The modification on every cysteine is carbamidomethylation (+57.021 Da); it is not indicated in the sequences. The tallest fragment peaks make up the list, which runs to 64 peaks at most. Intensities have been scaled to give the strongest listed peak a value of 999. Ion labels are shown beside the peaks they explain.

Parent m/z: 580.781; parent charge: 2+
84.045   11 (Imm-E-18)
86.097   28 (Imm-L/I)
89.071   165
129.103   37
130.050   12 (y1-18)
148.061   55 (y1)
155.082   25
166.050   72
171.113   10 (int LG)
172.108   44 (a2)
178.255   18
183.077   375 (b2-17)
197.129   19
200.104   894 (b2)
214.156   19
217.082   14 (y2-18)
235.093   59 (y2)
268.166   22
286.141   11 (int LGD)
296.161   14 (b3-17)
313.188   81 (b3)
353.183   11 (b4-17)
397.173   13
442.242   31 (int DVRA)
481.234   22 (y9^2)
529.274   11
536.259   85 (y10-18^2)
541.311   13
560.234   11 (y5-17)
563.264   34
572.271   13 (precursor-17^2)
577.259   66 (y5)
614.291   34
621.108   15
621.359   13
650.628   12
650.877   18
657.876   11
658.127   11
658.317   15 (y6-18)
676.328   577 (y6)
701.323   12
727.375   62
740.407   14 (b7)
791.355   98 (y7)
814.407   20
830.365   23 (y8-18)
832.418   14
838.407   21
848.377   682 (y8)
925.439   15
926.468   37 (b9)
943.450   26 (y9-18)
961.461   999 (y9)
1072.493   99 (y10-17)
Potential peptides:
* AQLGDVRADSE: 99%
Mods: none
Monoisotopic mass: 1159.5469 Da
Bonds covered: 8 of 10
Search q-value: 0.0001
Precursor neutral mass: 1159.547 Da
Order not shown by the fragments: A1-Q2, A8-D9

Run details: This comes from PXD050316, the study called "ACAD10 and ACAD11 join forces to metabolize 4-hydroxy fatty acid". organism=Homo sapiens. Conditions of this sample: material: cell lysate affinity pull-down; extract: anti-HA pull-down. Peptides were produced with Glu-C as the protease. Peptides were fragmented with HCD and the spectra were recorded on Orbitrap Fusion Lumos.